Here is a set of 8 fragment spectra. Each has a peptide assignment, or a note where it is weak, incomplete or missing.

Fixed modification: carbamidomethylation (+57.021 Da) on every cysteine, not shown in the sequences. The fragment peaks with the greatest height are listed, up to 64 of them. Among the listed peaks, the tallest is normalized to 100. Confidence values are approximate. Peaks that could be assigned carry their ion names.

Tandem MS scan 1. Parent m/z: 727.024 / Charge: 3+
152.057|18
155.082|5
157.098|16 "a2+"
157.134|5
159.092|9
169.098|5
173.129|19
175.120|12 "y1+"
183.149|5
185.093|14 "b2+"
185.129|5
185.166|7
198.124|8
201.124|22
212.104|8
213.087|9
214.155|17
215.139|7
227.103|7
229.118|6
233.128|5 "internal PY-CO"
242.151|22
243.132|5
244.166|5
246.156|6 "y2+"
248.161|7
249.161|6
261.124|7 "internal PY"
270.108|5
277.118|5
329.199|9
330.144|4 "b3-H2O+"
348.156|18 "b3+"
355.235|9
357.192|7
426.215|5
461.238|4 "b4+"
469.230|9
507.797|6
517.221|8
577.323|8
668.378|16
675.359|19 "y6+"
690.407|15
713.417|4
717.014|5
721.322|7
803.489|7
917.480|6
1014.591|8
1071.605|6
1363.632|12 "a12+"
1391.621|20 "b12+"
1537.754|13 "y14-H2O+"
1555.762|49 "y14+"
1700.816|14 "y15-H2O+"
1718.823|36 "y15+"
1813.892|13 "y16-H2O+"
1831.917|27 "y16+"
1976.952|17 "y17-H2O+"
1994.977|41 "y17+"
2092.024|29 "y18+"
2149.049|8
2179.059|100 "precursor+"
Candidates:
1) SPYLYPLYGLGELPQGFAR, carrying a potassium ion in place of a proton (+37.956 Da) at an undetermined site (probable)
Measured neutral mass: 2178.050 Da

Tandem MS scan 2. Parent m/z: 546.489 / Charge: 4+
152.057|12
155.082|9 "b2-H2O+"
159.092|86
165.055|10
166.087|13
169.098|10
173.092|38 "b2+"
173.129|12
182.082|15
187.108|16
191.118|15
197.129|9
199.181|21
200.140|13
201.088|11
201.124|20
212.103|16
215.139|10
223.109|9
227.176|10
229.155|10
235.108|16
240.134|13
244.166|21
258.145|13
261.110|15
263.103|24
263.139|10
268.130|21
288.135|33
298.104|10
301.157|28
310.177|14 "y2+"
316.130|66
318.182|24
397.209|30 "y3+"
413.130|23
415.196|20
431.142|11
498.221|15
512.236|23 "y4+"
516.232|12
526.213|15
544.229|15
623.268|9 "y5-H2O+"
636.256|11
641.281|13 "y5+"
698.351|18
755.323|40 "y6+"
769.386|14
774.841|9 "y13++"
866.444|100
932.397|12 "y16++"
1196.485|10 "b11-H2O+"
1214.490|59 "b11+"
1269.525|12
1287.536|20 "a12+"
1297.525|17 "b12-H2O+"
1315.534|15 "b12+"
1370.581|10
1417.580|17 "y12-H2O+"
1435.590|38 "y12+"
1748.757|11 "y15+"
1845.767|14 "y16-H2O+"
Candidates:
1) TAFDEAIAELDTLNEDSYK with a calcium ion in place of two protons (+37.947 Da); the site is not settled (probable)
Source protein: 14-3-3 protein theta (Ywhaq, P68254) | Organism: Mus musculus | Measured neutral mass: 2181.927 Da

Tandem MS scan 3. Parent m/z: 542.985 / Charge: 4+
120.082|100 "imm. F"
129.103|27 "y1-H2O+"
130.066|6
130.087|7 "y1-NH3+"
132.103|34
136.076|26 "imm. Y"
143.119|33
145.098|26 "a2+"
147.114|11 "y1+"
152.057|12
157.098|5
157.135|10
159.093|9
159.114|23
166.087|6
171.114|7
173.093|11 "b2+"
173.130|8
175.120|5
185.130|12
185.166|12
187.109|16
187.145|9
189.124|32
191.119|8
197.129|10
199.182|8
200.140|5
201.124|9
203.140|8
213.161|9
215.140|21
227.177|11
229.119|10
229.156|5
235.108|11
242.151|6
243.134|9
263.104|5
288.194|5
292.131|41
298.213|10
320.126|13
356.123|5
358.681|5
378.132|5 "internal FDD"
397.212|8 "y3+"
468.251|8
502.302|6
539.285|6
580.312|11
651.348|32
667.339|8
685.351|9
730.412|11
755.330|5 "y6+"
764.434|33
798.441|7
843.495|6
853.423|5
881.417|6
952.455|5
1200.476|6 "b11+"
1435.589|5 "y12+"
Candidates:
1) TAFDDAIAELDTLNEDSYK plus a calcium ion in place of two protons (+37.947 Da), site not determined (uncertain)
Measured neutral mass: 2167.911 Da

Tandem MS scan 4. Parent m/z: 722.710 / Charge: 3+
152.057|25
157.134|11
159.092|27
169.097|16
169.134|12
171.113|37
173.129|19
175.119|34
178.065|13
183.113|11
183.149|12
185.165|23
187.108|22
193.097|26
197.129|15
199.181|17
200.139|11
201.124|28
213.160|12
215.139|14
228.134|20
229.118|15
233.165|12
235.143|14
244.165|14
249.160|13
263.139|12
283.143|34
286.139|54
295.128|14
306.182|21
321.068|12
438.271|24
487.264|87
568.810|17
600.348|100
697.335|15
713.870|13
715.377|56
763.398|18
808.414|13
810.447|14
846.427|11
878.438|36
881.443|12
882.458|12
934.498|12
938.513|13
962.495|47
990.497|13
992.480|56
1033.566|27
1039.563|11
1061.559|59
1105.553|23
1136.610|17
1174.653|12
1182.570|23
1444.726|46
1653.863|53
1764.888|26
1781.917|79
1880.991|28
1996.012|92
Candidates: no confident match
Measured neutral mass: 2165.108 Da

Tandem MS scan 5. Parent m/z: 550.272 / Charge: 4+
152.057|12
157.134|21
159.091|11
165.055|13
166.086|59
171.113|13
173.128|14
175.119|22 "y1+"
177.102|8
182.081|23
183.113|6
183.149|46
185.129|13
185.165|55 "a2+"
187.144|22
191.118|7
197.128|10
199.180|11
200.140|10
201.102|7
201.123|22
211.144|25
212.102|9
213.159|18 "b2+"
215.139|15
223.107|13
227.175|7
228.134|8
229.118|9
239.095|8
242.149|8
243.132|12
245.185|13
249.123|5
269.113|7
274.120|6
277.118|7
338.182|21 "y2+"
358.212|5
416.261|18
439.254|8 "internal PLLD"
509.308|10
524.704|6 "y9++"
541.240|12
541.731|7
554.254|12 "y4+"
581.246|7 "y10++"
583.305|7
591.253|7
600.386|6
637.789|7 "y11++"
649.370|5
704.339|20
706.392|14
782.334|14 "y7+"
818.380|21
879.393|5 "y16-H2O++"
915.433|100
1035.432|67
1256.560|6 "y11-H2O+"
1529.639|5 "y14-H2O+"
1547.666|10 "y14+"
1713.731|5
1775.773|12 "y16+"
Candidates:
1) LVPLLDTGDIIIDGGNSEYR, carrying a calcium ion in place of two protons (+37.947 Da) at an undetermined site (probable)
Source protein: 6-phosphogluconate dehydrogenase, decarboxylating (Pgd, Q9DCD0) | Organism: Mus musculus | Measured neutral mass: 2197.059 Da

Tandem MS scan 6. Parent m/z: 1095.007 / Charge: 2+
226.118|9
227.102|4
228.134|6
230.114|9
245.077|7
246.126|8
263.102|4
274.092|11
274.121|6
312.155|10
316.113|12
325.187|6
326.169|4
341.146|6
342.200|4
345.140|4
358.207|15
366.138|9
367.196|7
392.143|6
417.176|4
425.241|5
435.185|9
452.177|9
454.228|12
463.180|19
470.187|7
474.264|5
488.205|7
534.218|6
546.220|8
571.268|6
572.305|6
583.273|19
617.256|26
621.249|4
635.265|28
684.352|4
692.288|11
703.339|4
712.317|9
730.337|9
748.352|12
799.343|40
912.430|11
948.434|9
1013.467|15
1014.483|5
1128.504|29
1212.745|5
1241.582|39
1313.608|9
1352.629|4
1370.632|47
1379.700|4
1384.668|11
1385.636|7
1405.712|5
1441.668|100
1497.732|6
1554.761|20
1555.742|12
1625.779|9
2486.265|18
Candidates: no reliable match
Measured neutral mass: 2187.999 Da

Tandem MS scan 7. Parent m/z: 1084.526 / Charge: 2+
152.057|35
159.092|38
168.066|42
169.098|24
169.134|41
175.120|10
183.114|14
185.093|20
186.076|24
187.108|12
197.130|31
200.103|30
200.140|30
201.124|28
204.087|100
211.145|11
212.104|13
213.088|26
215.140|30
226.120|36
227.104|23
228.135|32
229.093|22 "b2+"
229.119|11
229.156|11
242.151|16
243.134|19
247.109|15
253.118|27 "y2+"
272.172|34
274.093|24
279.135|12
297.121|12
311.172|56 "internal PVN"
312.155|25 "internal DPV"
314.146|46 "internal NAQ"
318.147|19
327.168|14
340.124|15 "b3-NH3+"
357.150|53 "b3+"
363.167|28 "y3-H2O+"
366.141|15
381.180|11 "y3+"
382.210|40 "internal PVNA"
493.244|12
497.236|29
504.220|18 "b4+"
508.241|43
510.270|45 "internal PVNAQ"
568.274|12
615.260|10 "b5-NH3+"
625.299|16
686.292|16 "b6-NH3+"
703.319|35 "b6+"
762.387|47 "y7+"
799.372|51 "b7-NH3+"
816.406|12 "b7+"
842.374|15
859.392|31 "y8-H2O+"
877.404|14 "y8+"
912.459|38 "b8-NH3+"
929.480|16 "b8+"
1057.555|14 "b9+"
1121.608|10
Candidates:
1) NNQFQALLQYADPVNAQYA (secure)
Mods: none | Calculated mass: 2167.0334 Da | Cleavages seen: 11 of 18 | Source protein: Polypyrimidine tract-binding protein 3 (Ptbp3, Q8BHD7) | Organism: Mus musculus | Measured neutral mass: 2167.037 Da

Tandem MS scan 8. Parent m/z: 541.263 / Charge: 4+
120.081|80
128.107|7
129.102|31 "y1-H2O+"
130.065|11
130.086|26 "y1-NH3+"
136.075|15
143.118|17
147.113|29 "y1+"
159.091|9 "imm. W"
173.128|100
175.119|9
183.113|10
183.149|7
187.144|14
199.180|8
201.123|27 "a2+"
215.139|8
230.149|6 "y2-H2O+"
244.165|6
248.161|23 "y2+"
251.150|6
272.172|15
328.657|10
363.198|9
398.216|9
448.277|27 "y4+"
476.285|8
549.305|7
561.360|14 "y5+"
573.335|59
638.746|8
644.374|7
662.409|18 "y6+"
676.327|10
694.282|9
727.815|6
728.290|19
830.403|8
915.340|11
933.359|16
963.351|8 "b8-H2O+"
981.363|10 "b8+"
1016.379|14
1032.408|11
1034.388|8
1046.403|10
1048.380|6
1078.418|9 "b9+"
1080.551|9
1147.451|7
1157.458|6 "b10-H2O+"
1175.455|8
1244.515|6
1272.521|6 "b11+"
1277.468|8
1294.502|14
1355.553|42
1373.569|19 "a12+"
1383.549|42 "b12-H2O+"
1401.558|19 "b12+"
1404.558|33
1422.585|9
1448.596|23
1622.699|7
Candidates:
1) EVSQPDWTPPPEVTLSLTK and a calcium ion in place of two protons (+37.947 Da), position not fixed by the fragments (probable)
Source protein: Protein disulfide-isomerase A4 (Pdia4, P08003) | Organism: Mus musculus | Measured neutral mass: 2161.023 Da

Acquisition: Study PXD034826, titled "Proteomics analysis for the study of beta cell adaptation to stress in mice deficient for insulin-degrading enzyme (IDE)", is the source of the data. Source species: Mus musculus. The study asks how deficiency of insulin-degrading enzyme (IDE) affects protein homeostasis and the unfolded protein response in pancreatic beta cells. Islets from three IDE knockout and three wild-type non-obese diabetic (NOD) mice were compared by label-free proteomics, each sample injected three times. The digest was prepared with trypsin. Note that the instrument was timsTOF. Fragment peaks have been charge-reduced to 1+ wherever their charge could be determined.